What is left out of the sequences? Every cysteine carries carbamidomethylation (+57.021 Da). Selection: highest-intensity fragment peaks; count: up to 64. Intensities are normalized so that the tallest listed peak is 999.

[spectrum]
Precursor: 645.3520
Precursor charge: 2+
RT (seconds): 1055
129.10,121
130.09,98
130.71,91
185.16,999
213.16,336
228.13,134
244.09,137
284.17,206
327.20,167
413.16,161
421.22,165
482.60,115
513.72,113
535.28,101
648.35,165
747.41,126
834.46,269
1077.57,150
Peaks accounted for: 284.17 y2 +HK, 421.22 y3 +H, 535.28 y4 +N, 648.35 y5 +I, 747.41 y6 +V, 834.46 y7 +S, 213.16 b2 +VI, 327.20 b3 +N, 129.10 y1-H2O, 130.09 y1-NH3, 185.16 a2, 228.13 int IN, 244.09 int NE
Call: VINESVINHHK 99%
Modifications: none; Elemental formula: C56H92N18O17; Calculated mass: 1288.6888 Da; Measured neutral mass: 1288.689 Da; Residues the ladder does not order: V1-I2, H10-K11

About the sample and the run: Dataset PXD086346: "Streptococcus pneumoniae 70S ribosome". The sample originates from Streptococcus pneumoniae TIGR4. Proteins were subjected to digestion with trypsin. Data were collected on Q Exactive HF.